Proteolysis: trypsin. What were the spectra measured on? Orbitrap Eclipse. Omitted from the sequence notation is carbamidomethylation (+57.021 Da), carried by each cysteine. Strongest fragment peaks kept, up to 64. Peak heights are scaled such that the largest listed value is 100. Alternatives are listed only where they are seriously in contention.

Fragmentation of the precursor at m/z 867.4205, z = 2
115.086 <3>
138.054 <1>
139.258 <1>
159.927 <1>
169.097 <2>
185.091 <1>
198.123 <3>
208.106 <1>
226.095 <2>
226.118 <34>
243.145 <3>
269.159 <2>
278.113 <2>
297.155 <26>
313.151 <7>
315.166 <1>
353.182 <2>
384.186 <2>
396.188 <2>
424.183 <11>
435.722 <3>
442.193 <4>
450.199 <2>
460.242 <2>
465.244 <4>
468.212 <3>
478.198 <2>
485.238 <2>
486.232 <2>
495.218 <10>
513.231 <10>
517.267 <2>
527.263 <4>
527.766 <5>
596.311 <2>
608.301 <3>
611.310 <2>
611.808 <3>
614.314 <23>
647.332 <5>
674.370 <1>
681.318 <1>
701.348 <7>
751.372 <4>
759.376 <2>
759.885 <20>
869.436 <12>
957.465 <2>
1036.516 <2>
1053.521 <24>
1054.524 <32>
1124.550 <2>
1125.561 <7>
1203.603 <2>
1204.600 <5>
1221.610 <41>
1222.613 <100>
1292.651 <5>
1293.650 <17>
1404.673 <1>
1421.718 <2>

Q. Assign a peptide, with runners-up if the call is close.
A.
- ESPQAPAPSPASPGPSEK - 99%

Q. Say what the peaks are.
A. 1221.61 (y13+), 297.16 (int PQA), 1053.52 (y11+), 614.31 (y6+), 869.44 (y9+), 424.18 (b4-H2O+), 513.23 (b5+), 495.22 (b5-H2O+), 701.35 (y7+), 313.15 (int SPQ), 1204.60 (y13-NH3+), 1292.65 (y14+), 527.77 (y11++ isotope), 527.26 (y11++), 465.24 (int PQAPA), 442.19 (b4+), 468.21 (int PGPSE), 611.81 (y13++ isotope), 1124.55 (y12+), 611.31 (y13++), 353.18 (int PAPS), 384.19 (int SPQA), 460.24 (y4+), 517.27 (y5+), 759.38 (y16++), 485.24 (a5+), 1203.60 (y13-H2O+), 596.31 (y6-H2O+), 681.32 (b7+)

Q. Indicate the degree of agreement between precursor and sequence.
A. Calculation gives m/z 867.4207, hence an error of -0.2 ppm.

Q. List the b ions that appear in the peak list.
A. b4, b5 and b7.

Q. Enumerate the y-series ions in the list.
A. y4, y5, y6, y7, y9, y11, y12, y13, y14 and y16.